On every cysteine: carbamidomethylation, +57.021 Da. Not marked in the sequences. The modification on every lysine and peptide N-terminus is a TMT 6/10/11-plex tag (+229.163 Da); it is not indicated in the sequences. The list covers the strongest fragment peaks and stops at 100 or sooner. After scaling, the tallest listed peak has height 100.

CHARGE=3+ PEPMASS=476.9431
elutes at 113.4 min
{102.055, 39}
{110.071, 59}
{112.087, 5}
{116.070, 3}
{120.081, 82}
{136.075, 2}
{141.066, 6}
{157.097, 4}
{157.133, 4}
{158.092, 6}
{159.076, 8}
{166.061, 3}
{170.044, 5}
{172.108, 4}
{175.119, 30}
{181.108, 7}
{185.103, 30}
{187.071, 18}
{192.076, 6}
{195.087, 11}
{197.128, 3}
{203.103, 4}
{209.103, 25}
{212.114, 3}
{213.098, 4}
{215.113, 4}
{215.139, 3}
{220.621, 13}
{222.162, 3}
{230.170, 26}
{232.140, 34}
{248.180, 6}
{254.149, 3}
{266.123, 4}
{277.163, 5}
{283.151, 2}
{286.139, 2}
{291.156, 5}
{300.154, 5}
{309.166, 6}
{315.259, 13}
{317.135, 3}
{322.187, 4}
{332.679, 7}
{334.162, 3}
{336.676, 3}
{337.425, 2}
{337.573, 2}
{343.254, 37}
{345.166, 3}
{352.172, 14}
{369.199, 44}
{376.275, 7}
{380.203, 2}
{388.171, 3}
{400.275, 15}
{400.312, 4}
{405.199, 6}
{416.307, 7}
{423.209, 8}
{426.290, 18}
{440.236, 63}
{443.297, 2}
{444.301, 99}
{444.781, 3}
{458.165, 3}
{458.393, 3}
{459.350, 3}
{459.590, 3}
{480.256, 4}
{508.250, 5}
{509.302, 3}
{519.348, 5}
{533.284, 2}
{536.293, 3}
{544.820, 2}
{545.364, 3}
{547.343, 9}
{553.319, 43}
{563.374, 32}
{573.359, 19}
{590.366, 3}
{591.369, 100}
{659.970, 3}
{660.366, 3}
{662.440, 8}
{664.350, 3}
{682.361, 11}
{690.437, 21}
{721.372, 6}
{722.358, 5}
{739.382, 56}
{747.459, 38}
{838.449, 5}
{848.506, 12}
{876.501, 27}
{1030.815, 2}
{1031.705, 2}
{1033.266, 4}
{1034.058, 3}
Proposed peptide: LTFVGELAHGR
Estimated confidence: very strong, 99%
Competing matches: none
PTMs: only the fixed ones
Share of listed intensity explained: 85%
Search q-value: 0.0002
Taxon: Mus musculus
Measured neutral mass: 1427.807 Da
Peaks accounted for: 102.06 -> imm E; 110.07 -> imm H; 112.09 -> imm R-NH3; 120.08 -> imm F; 157.10 -> int. VG; 158.09 -> y1-NH3; 159.08 -> int. GE-CO; 175.12 -> y1; 181.11 -> int. AH-CO; 185.10 -> y3++; 187.07 -> int. GE; 195.09 -> int. HG; 209.10 -> int. AH; 215.11 -> y2-NH3; 220.62 -> y4++; 230.17 -> tag ion; 232.14 -> y2; 266.12 -> int. AHG; 277.16 -> y5++; 286.14 -> int. VGE; 300.15 -> int. GEL; 315.26 -> a1; 322.19 -> int. LAH; 332.68 -> y6-H2O++; 343.25 -> b1; 352.17 -> y3-NH3; 369.20 -> y3; 416.31 -> a2; 423.21 -> y4-NH3; 426.29 -> b2-H2O; 440.24 -> y4; 444.30 -> b2; 536.29 -> y5-NH3; 553.32 -> y5; 563.37 -> a3; 573.36 -> b3-H2O; 591.37 -> b3; 662.44 -> a4; 664.35 -> y6-H2O; 682.36 -> y6; 690.44 -> b4; 721.37 -> y7-H2O; 722.36 -> y7-NH3; 739.38 -> y7; 747.46 -> b5; 838.45 -> y8; 848.51 -> a6; 876.50 -> b6

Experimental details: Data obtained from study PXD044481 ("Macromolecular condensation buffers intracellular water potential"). The sample comes from Mus musculus. Lysis in urea, Lys-C/trypsin digestion, TMT10plex labelling, pooled, basic pH reverse-phase fractionation into 18 fractions, nanoLC-MS/MS on Q Exactive Plus, data-dependent acquisition. Sample details: material: primary lung fibroblasts; tmt channels: control, hypoosmotic, hyperosmotic, low temperature, high temperature (duplicates) mixed in one run. The protease used was trypsin. Fragment ions were generated by HCD.